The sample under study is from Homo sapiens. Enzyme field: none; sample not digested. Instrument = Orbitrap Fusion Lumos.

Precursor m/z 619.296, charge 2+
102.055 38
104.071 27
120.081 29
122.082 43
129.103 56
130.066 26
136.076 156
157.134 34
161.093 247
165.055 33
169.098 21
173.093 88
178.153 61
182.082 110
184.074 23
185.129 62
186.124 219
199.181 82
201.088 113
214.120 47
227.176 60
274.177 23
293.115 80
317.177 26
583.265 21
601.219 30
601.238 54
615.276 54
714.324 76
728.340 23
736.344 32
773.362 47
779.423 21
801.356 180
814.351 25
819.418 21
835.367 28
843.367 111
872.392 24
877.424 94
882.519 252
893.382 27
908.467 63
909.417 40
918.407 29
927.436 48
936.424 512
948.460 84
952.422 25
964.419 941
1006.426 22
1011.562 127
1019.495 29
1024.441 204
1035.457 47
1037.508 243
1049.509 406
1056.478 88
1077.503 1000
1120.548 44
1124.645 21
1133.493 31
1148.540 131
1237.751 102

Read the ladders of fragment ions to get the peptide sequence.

For precursor m/z 619.296 and charge 2+: neutral mass 1236.577 Da.

From the C-terminus, the y series, with water plus one proton (19.018) as its origin:
y2 161.093: +142.075 = possibly A + A
y3 274.177: +113.084 = L/I
y? 779.423: +505.246 = a stretch that the mass alone does not identify
y? 908.467: +129.044 = E
y? 1037.508: +129.041 = E
Delta mass, final y ion to intact peptide (MH+): 200.08 = possibly A + E, or C + P (order not shown)

The b series goes from the N-terminus, and its starting value is a proton (1.007):
b2 201.088: +200.081 = possibly A + E, or C + P (order not shown)
b? 615.276: +414.188 = a stretch that the mass alone does not identify
b? 801.356: +186.080 = W
b? 964.419: +163.063 = Y
b? 1077.503: +113.084 = L/I
b? 1148.540: +71.037 = A
Last b -> MH+ - H2O (whole peptide): 71.03 = A

Between the cleavages of b 615.276 and y 779.423, by the precursor mass: 156.11 = R

Together the steps give <gap 200.081>EERWYLAA, with each open stretch written as its mass. Any L could be I.

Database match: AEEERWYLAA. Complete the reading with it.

AE accounts for the 200.081 gap (calc. 200.080).
The whole peptide comes to 1236.578 Da, against 1236.577 measured.

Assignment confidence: 0.99
Ions assigned: 1077.503 -> b(8); 964.419 -> b(7); 936.424 -> a(7); 1049.509 -> a(8); 161.093 -> y(2); 1037.508 -> y(8); 801.356 -> b(6); 136.076 -> Y immonium; 1148.540 -> b(9); 201.088 -> b(2); 173.093 -> a(2); 908.467 -> y(7); 185.129 -> internal-LA; 615.276 -> b(5); 773.362 -> a(6); 1120.548 -> a(9); 102.055 -> E immonium; 157.134 -> internal-LA-CO; 1019.495 -> y(8)-H2O; 274.177 -> y(3); 779.423 -> y(6)